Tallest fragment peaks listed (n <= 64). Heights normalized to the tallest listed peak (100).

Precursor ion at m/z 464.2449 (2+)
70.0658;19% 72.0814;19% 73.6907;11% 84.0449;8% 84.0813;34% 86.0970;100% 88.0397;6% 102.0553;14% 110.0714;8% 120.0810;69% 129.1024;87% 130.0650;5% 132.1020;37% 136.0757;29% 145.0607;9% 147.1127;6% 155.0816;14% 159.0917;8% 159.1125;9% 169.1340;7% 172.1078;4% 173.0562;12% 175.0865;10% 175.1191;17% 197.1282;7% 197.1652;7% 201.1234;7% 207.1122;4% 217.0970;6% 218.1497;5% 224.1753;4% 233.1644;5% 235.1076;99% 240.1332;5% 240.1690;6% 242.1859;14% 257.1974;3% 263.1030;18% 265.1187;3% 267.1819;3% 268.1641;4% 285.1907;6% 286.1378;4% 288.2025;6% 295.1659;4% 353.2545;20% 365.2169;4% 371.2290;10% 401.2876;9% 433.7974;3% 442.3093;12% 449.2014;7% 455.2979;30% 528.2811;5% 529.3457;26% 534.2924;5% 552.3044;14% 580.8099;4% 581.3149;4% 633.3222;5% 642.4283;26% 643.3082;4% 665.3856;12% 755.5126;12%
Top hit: DFIKEYL
Confidence: 0.90
Modified residues: none
Elemental formula: C45H66N8O13
Bonds covered: 4 of 6
Annotation: 84.0449 = imm. E-H2O, 84.0813 = imm. K-NH3, 86.0970 = imm. L/I, 88.0397 = a1, 102.0553 = imm. E, 120.0810 = imm. F, 132.1020 = y1, 136.0757 = imm. Y, 235.1076 = a2, 242.1859 = internal IK, 263.1030 = b2, 295.1659 = y2, 371.2290 = internal IKE, 534.2924 = y4-H2O, 552.3044 = y4, 633.3222 = b5, 665.3856 = y5

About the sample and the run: The biological source of the sample is Nematostella vectensis. Proteins were subjected to digestion with trypsin. The measurements used Q Exactive as the mass spectrometer and HCD for fragmentation.